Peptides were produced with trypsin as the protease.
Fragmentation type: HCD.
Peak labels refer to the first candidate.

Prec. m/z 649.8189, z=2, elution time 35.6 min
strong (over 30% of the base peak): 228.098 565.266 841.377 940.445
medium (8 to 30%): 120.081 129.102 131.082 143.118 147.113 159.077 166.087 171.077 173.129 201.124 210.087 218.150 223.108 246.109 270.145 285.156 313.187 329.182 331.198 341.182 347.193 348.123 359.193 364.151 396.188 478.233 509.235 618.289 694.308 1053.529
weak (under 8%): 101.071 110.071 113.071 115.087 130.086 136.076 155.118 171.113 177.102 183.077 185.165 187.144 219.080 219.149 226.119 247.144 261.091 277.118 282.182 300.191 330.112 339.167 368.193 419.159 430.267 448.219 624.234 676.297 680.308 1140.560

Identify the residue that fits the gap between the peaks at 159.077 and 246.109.
Peak-to-peak difference 87.032; matches serine (S), residue mass 87.032.

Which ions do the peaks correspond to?
147.113 = y1 +K, 218.150 = y2 +A, 347.193 = y3 +E, 478.233 = y4 +M, 565.266 = y5 +S, 694.308 = y6 +E, 841.377 = y7 +F, 940.445 = y8 +V, 1053.529 = y9 +L, 1140.560 = y10 +S, 159.077 = b2 +AS, 246.109 = b3 +S, 359.193 = b4 +L, 129.102 = y1-18, 130.086 = y1-17, 201.124 = y2-17, 329.182 = y3-18, 676.297 = y6-18, 228.098 = b3-18, 341.182 = b4-18, 131.082 = a2, 331.198 = a4, 219.080 = internal-SM, 219.149 = internal-VF-28, 247.144 = internal-VF, 261.091 = internal-ME, 277.118 = internal-FE, 282.182 = internal-SLV-18, 300.191 = internal-SLV, 330.112 = internal-ESM-18, 348.123 = internal-ESM, 364.151 = internal-FES, 419.159 = internal-SMEA, 120.081 = imm(F)

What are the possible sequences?
ASSLVFESMEAK
P(correct): 0.99

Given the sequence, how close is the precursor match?
The m/z calculates to 649.8185, so the error is +0.6 ppm.

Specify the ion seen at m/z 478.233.
The peak at m/z 478.233 comes from y4, that is, the last 4 residues (MEAK), charge 1+.

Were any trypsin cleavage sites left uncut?
None were missed.

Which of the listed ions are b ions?
b2, b3 and b4.